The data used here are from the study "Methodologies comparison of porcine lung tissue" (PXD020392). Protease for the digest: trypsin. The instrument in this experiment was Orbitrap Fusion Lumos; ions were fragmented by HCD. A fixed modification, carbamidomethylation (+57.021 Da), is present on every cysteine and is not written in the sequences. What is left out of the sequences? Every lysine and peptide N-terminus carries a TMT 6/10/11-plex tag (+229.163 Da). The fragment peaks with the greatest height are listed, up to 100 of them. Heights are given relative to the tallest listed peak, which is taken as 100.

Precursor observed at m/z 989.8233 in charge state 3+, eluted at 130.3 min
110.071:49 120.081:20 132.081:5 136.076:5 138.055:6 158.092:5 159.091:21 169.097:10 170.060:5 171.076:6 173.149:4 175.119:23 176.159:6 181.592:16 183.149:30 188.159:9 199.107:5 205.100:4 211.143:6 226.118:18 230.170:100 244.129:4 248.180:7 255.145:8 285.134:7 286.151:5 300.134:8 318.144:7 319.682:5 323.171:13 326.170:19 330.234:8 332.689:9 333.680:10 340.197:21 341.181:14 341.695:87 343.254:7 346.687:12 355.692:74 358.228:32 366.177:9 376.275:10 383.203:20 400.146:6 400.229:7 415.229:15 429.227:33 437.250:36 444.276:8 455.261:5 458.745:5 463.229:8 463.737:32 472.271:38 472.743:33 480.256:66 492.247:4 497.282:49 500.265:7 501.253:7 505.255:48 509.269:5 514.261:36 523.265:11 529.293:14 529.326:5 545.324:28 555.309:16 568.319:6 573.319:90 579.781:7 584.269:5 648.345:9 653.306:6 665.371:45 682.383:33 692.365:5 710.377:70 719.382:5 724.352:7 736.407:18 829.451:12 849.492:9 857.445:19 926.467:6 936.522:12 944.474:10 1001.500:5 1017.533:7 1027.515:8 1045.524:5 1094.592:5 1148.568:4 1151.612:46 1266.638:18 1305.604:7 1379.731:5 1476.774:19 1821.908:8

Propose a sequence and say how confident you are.
- QNTHFSTMEWPIDGGTSLAPAPPQR	0.99

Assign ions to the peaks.
imm H 110.071
imm F 120.081
y1-NH3 158.092
imm W 159.091
int. AP 169.097
y1 175.119
int. PI-CO 183.149
int. PI 211.143
int. PQ 226.118
intact tag 230.170
int. HF 285.134
y2-NH3 286.151
int. PPQ 323.171
int. PID 326.170
a1 330.234
b4-H2O^2+ 346.687
b4^2+ 355.692
b1 358.228
y3-NH3 383.203
y3 400.229
b5^2+ 429.227
a2 444.276
b6-H2O^2+ 463.737
b2 472.271
b6^2+ 472.743
y4-NH3 480.256
y4 497.282
b7-H2O^2+ 514.261
b7^2+ 523.265
a3 545.324
b3-H2O 555.309
y5 568.319
b3 573.319
b8-H2O^2+ 579.781
y6-NH3 648.345
b9^2+ 653.306
y6 665.371
a4 682.383
b4-H2O 692.365
b4 710.377
y7-NH3 719.382
y7 736.407
a5 829.451
y8 849.492
b5 857.445
b6-H2O 926.467
y9 936.522
b6 944.474
a7 1017.533
b7-H2O 1027.515
b7 1045.524
y11 1094.592
y12 1151.612
y13 1266.638
b9 1305.604
y14 1379.731
y15 1476.774